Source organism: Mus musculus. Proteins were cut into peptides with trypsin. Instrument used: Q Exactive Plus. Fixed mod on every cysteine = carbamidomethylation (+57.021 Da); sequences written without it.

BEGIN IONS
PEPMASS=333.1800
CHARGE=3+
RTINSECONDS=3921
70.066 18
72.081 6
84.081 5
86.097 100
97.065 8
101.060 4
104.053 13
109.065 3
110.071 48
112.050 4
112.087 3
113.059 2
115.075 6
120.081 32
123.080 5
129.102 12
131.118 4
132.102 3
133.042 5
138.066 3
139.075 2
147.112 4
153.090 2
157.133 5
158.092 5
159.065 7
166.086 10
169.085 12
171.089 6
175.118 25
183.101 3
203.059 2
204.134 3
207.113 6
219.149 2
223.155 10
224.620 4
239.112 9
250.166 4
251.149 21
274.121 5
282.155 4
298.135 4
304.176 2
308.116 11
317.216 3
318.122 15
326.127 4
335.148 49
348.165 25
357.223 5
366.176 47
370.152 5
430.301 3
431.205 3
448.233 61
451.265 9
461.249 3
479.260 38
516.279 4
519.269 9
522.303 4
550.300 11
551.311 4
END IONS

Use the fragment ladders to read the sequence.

The neutral mass calculated from the precursor m/z 333.1800 and charge 3+ is 996.518 Da.

y ladder from the C-terminus, baseline water + proton = 19.018:
y1 175.118: +156.100 = R
y2 335.148: +160.030 = C(+57.02)
y3 448.233: +113.085 = L/I
y4 519.269: +71.036 = A
Difference between MH+ and the last y ion: 478.26 = a gap, not read here

b series, N-terminal end first, starting from the mass of a proton (1.007):
b2 251.149: +250.142 = maybe H + L/I; order not shown
b3 366.176: +115.027 = D
b4 479.260: +113.084 = L/I
b5 550.300: +71.040 = A
Delta (MH+ - H2O - last b): 429.21 = a gap, not read here

From these steps alone: <gap 250.142>DLALCR. L stands for leucine or isoleucine, which have the same mass.

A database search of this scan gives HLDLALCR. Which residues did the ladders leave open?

250.142 = HL (calculated 250.143)
Peptide mass: 996.517 Da (calculated).

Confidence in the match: 0.99
Peak labels: 86.10 (imm(L/I)) | 448.23 (y3) | 335.15 (y2) | 110.07 (imm(H)) | 366.18 (b3) | 479.26 (b4) | 348.17 (b3-18) | 175.12 (y1) | 251.15 (b2) | 318.12 (y2-17) | 550.30 (b5) | 223.16 (a2) | 451.27 (a4) | 519.27 (y4) | 158.09 (y1-17) | 274.12 (LC internal) | 133.04 (imm(C(cam))) | 522.30 (a5) | 224.62 (y3(2+)) | 461.25 (b4-18) | 112.09 (imm(R-17)) | 431.21 (y3-17)